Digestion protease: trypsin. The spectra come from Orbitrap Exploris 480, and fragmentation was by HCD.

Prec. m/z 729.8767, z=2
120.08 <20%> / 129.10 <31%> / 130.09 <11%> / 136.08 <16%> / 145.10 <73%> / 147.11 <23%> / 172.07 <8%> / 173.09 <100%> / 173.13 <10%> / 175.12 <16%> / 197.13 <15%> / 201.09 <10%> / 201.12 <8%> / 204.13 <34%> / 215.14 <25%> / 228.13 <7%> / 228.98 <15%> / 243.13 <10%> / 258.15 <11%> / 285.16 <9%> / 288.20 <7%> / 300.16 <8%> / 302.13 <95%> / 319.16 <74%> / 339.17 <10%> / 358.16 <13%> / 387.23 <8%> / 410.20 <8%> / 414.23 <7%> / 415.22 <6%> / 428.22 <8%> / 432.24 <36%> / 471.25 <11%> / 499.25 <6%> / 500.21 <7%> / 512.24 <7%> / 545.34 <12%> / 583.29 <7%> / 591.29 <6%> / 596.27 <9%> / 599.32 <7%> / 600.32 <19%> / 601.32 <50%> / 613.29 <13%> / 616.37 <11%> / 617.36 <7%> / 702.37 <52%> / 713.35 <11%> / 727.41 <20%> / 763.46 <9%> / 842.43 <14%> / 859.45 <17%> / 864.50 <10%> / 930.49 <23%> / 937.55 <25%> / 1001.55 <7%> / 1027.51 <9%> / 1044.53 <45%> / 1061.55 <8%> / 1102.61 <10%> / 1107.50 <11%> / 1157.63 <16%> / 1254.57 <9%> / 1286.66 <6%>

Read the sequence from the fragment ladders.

The precursor ion at m/z 729.8767 carries charge 2+, so its neutral mass is 1457.739 Da.

y ions: C-terminus first, starting mass water plus a proton (19.018):
y1 147.11: +128.09 = K
y2 204.13: +57.02 = G
y3 319.16: +115.03 = a mass that would fit D
y4 432.24: +113.08 = L/I
y5 545.34: +113.10 = L/I
y6 616.37: +71.03 = A
y8 859.45: +243.08 = maybe D + Q, or E + N; order not shown
y9 930.49: +71.04 = A
y10 1044.53: +114.04 = N
y11 1157.63: +113.10 = L/I
y12 1286.66: +129.03 = E
Last y ion to whole peptide (MH+): 172.09 = maybe A + T; order not shown

b series from the N-terminal end, starting value H+ (1.007):
b2 173.09: +172.08 = maybe A + T; order not shown
b3 302.13: +129.04 = E
b4 415.22: +113.09 = L/I
b 1027.51: +612.29 = unidentified residues

So far the sequence reads <172.08>ELNA<243.08>ALL<115.03>GK, with masses in place of the unread parts. L = Leu or Ile.

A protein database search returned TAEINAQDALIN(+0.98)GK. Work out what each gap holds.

The gap of 172.08 is TA, calculated 172.085.
The gap of 243.08 is QD, calculated 243.086.
The gap of 115.03 is N(+0.98), calculated 115.027.
Its calculated mass is 1457.736 Da, and the precursor gives 1457.739.

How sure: secure, 99%
Fragment matches: 129.10 = y1-18; 130.09 = y1-17; 145.10 = a2; 147.11 = y1; 173.09 = b2; 201.09 = int AE; 204.13 = y2; 215.14 = int EI-28; 228.13 = int IN; 243.13 = int EI; 300.16 = int DAL; 302.13 = b3; 319.16 = y3; 387.23 = a4; 414.23 = y4-18; 415.22 = b4; 428.22 = int AEIN; 432.24 = y4; 512.24 = b5-17; 545.34 = y5; 616.37 = y6; 842.43 = y8-17; 859.45 = y8; 930.49 = y9; 1027.51 = b10; 1044.53 = y10; 1157.63 = y11; 1286.66 = y12